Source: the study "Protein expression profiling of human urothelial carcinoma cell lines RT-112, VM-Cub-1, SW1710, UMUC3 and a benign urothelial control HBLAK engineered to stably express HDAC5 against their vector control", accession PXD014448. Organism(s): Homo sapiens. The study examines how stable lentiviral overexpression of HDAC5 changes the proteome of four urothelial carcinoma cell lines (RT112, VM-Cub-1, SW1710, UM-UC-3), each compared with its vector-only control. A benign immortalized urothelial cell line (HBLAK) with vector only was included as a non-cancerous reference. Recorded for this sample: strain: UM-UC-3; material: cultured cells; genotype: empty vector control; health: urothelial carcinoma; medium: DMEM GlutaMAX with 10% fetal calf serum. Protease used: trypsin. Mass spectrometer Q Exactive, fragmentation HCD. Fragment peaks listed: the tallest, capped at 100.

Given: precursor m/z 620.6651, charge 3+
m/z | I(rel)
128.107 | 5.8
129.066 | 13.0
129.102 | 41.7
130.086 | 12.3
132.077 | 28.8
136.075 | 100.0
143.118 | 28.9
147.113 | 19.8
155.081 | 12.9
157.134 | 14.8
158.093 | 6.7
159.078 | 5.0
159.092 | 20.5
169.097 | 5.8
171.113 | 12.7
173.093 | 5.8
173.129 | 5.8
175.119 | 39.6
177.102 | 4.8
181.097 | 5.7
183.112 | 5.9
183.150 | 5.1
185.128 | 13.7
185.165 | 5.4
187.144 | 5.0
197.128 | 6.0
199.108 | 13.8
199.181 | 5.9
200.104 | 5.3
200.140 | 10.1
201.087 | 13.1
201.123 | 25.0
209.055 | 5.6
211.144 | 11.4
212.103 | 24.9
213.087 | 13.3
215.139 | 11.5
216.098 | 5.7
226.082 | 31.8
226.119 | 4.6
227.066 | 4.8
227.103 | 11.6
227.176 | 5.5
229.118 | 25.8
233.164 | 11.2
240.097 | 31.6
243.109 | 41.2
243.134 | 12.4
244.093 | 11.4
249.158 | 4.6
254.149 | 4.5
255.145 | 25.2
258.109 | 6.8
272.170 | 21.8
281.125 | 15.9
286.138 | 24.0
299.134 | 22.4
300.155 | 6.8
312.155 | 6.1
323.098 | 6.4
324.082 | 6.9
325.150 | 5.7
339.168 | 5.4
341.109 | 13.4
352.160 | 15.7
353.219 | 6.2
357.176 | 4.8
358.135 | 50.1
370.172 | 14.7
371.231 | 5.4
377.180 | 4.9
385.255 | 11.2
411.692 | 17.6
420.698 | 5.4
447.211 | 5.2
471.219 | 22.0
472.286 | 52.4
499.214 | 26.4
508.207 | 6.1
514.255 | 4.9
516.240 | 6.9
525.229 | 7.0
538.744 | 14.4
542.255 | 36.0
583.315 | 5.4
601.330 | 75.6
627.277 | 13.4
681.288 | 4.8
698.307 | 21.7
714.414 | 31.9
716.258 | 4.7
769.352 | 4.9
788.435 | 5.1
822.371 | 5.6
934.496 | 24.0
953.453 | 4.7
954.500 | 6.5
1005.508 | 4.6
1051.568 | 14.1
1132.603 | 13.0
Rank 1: LDGLVETPTGYIESLPR (confidence 0.99)
Modifications: none
Molecular formula: C83H134N20O28
Error: +3.1 ppm
Share of listed intensity explained: 33%
Bond coverage: 10 of 16
From protein: Nucleosome assembly protein 1-like 1 (NAP1L1, P55209)
Protein's organism: Homo sapiens
Marked peaks: 175.119 [y1], 272.170 [y2], 385.255 [y3], 472.286 [y4], 601.330 [y5], 714.414 [y6], 934.496 [y8], 1132.603 [y10], 229.118 [b2], 286.138 [b3], 158.093 [y1-17], 255.145 [y2-17], 583.315 [y5-18], 201.123 [a2], 300.155 [int TPT], 357.176 [int TPTG], 136.075 [imm. Y]